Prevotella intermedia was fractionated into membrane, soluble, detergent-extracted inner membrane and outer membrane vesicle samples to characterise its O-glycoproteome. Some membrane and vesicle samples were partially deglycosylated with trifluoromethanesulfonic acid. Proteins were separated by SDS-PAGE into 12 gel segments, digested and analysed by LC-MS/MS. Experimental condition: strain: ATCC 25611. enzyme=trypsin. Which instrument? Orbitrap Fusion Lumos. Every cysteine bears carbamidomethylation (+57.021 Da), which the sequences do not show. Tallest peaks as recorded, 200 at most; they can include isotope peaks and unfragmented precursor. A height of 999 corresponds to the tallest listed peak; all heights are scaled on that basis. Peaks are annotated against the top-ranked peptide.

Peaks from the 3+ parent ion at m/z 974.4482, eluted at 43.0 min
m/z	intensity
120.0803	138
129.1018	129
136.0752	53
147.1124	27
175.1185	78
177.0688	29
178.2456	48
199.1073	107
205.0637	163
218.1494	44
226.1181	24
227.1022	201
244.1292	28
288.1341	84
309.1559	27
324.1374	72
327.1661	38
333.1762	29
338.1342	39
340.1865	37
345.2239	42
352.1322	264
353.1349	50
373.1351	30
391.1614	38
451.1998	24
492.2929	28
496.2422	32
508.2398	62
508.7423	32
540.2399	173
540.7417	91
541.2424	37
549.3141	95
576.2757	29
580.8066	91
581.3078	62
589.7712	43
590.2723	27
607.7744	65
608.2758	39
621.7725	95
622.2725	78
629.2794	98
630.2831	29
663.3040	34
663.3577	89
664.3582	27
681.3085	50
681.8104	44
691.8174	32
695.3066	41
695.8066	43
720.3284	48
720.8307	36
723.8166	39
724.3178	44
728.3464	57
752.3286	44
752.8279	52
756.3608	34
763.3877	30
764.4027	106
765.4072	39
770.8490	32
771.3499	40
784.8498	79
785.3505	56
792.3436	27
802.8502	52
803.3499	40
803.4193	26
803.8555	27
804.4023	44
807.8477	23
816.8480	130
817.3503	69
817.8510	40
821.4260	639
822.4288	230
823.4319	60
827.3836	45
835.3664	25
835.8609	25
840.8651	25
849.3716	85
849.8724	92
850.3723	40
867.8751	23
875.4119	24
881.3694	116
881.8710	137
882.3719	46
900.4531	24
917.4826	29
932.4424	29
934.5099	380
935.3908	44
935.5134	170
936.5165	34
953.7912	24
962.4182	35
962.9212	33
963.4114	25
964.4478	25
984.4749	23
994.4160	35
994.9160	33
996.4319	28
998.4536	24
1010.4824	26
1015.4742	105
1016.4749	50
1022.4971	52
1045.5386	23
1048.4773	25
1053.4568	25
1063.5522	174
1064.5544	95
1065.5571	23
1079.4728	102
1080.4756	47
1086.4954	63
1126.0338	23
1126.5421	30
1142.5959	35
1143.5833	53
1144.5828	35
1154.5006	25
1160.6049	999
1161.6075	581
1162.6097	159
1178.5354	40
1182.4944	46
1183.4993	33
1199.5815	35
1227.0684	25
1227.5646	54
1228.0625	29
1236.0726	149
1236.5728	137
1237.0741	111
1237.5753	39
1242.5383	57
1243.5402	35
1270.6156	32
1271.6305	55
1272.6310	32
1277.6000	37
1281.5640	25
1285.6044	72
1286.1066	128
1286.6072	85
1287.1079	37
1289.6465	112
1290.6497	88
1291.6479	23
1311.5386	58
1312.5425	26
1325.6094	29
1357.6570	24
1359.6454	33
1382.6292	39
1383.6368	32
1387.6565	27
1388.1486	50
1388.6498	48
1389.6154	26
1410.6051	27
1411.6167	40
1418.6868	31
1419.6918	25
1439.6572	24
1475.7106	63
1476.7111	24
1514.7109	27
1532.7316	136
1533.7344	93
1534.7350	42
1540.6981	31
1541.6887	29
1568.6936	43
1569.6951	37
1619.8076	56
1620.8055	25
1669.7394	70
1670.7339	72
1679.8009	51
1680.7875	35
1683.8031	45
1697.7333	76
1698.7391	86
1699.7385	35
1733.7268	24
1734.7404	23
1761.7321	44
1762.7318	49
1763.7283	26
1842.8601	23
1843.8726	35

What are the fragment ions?
imm(F) = 120.0803; imm(Y) = 136.0752; y1 = 175.1185; a2 = 177.0688; internal EP-CO = 199.1073; b2 = 205.0637; internal EP = 227.1022; b3-CH4SO = 288.1341; a3 = 324.1374; internal PEI = 340.1865; y3 = 345.2239; b3 = 352.1322; b3 isotope = 353.1349; internal GGEE = 373.1351; internal FGGE = 391.1614; b4 = 451.1998; y4 = 492.2929; b9++ = 540.2399; b9++ isotope = 540.7417; b9++ 2nd isotope = 541.2424; y5 = 549.3141; y11++ = 580.8066; y11++ isotope = 581.3078; b10++ = 621.7725; b10++ isotope = 622.2725; y6 = 663.3577; y6 isotope = 664.3582; b11++ = 695.3066; b11++ isotope = 695.8066; b12++ = 723.8166; b12++ isotope = 724.3178; b13++ = 752.3286; b13++ isotope = 752.8279; b7-CH4SO = 763.3877; y7 = 764.4027; y7 isotope = 765.4072; y8-H2O = 803.4193; y8-NH3 = 804.4023; b14-H2O++ = 807.8477; b14++ = 816.8480; b14++ isotope = 817.3503; b14++ 2nd isotope = 817.8510; y8 = 821.4260; y8 isotope = 822.4288; y8 2nd isotope = 823.4319; b7 = 827.3836; b15++ = 881.3694; b15++ isotope = 881.8710; b15++ 2nd isotope = 882.3719; b8-CH4SO = 900.4531; y9-NH3 = 917.4826; y9 = 934.5099; y9 isotope = 935.5134; y9 2nd isotope = 936.5165; b8 = 964.4478; b17++ = 994.4160; b17++ isotope = 994.9160; b9-CH4SO = 1015.4742; b9-CH4SO isotope = 1016.4749; y10-H2O = 1045.5386; y10 = 1063.5522; y10 isotope = 1064.5544; y10 2nd isotope = 1065.5571; b9 = 1079.4728; b9 isotope = 1080.4756; y20++ = 1126.0338; y20++ isotope = 1126.5421; y11-H2O = 1142.5959; y11-NH3 = 1143.5833; y11-NH3 isotope = 1144.5828; y11 = 1160.6049; y11 isotope = 1161.6075; y11 2nd isotope = 1162.6097; b10-CH4SO = 1178.5354; y22-H2O++ = 1227.0684; y22-NH3++ = 1227.5646; y22-NH3++ isotope = 1228.0625; y22++ = 1236.0726; y22++ isotope = 1236.5728; y22++ 2nd isotope = 1237.0741; y22++ 3rd isotope = 1237.5753; b10 = 1242.5383; b10 isotope = 1243.5402; y12-H2O = 1271.6305; y12-H2O isotope = 1272.6310; y23++ = 1285.6044; y23++ isotope = 1286.1066; y23++ 2nd isotope = 1286.6072; y23++ 3rd isotope = 1287.1079; y12 = 1289.6465; y12 isotope = 1290.6497; y12 2nd isotope = 1291.6479; b11-CH4SO = 1325.6094; b12-CH4SO = 1382.6292; b12-CH4SO isotope = 1383.6368; y25++ = 1387.6565; y25++ isotope = 1388.1486; y25++ 2nd isotope = 1388.6498; b11 = 1389.6154; y13 = 1418.6868; y13 isotope = 1419.6918; b13-CH4SO = 1439.6572; y14 = 1475.7106; y14 isotope = 1476.7111; y15-H2O = 1514.7109; y15 = 1532.7316; y15 isotope = 1533.7344; y15 2nd isotope = 1534.7350; b14-CH4SO = 1568.6936; b14-CH4SO isotope = 1569.6951; y16 = 1679.8009; b15-CH4SO = 1697.7333; b15-CH4SO isotope = 1698.7391; b15-CH4SO 2nd isotope = 1699.7385; a15 = 1733.7268; a15 isotope = 1734.7404; b15 = 1761.7321; b15 isotope = 1762.7318; b15 2nd isotope = 1763.7283; y17 = 1842.8601; y17 isotope = 1843.8726

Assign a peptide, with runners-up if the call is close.
M(+15.99)GFVGYRHDYFGGEEPEIGTNGFGLR [99%]

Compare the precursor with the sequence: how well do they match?
The m/z should be 974.4486 in theory, so the error is -0.4 ppm.

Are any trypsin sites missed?
n = 1; after R7.

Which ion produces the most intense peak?
mz=1160.6049; ion=y11; description=the last 11 residues (PEIGTNGFGLR), charge 1+